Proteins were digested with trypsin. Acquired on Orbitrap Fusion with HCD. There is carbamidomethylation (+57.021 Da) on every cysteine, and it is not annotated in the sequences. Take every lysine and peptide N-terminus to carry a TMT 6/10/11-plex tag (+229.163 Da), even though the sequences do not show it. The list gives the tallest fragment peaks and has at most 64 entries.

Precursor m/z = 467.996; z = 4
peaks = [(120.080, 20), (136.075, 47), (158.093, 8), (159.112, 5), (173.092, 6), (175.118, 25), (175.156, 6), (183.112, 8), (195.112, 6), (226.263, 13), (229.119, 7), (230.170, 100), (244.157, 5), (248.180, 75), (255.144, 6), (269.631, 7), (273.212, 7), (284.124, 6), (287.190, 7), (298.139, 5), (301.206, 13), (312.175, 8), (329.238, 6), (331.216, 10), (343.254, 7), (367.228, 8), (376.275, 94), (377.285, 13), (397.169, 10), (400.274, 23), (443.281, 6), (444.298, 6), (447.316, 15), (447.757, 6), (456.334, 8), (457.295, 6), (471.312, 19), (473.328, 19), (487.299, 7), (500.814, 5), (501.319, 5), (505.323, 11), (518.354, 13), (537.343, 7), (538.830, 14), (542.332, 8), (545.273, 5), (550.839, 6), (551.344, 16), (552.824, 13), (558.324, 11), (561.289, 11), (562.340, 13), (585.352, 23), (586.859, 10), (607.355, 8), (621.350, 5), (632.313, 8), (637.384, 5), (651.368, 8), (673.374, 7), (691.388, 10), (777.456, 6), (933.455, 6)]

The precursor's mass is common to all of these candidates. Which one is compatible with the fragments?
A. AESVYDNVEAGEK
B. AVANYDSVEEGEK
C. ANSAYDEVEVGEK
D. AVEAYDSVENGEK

B
Number of matched b and y ions: 4 for A, 9 for B, 4 for C and 5 for D.

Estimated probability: 99%
Ions assigned: {"imm(Y)": 136.075, "whole tag": 230.170, "y2-H2O++": 244.157, "a1": 273.212, "b1": 301.206, "y1": 376.275, "b2": 400.274, "b3": 471.312, "y2-H2O": 487.299, "y2": 505.323, "y8++": 561.289, "y3": 562.340, "b4": 585.352, "y4-H2O": 673.374, "y4": 691.388, "b7-NH3": 933.455}